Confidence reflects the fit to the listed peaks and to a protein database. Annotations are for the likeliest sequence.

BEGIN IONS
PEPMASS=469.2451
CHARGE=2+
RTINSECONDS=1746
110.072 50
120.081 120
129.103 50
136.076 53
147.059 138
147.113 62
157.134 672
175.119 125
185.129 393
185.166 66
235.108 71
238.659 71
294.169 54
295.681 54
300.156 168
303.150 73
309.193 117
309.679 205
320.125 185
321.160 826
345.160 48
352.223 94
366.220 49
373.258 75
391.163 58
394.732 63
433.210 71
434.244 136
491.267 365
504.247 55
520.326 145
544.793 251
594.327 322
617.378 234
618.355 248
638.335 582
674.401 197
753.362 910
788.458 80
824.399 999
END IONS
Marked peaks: 120.081 is imm(F), 129.103 is y1-H2O+, 147.113 is y1+, 157.134 is a2+, 185.129 is b2+, 300.156 is b3+, 303.150 is y2-H2O+, 320.125 is int DFG, 321.160 is y2+, 345.160 is int GLC(pam), 391.163 is int ADFG, 433.210 is int DFGL, 434.244 is y3+, 491.267 is y4+, 504.247 is b5+, 638.335 is y5+, 753.362 is y6+, 824.399 is y7+
Likeliest peptide: IADFGLC(pam)K - 90%
Theoretical neutral mass: 936.4739 Da
Mass error: +1.9 ppm
Matched intensity: 68%
Bond coverage: 7 of 7
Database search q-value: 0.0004
Neutral mass: 936.476 Da

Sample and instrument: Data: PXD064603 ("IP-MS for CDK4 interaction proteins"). The sample analysed here came from Homo sapiens. Conditions of this sample: strain: HEK-293T; material: cells; genotype: Flag-CDK4 overexpression; treatment: anti-Flag immunoprecipitation; time: 48 h after transfection; extract: Flag M2-agarose pull-down, SDS-PAGE. Proteins were digested with trypsin. The measurements used Orbitrap Fusion Lumos as the mass spectrometer and HCD for fragmentation.